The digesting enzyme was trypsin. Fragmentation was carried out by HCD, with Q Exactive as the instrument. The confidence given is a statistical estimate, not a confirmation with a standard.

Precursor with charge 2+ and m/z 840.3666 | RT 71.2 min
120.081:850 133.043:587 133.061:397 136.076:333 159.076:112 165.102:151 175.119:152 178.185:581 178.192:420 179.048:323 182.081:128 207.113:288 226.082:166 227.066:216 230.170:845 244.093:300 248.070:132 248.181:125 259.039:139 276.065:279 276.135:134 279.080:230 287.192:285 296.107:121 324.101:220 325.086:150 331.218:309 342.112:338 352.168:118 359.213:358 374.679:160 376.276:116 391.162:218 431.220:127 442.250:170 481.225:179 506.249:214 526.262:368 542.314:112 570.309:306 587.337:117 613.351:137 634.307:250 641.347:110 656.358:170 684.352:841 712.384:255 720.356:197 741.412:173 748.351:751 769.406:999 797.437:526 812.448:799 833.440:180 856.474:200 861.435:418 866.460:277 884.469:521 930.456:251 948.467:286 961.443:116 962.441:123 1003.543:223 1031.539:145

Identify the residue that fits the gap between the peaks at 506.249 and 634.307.
The two peaks differ by 128.058; this matches glutamine (Q), residue mass 128.059.

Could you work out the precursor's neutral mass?
It comes to 1678.719 Da, via (m/z − 1.00728) × 2.

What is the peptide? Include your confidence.
[+229.1629]-EM[+15.9949]QNLSFQDC[+57.0215]Y
P(correct): 99%

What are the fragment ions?
120.081 imm F | 133.043 imm C(cam) | 136.076 imm Y | 182.081 y1 | 230.170 tag ion | 324.101 y2-H2O | 331.218 a1 | 342.112 y2 | 359.213 b1 | 391.162 internal-FQD | 442.250 b2-CH4SO | 506.249 b2 | 570.309 b3-CH4SO | 634.307 b3 | 684.352 b4-CH4SO | 720.356 a4 | 748.351 b4 | 797.437 b5-CH4SO | 833.440 a5 | 861.435 b5 | 884.469 b6-CH4SO | 930.456 b6-H2O | 948.467 b6 | 1031.539 b7-CH4SO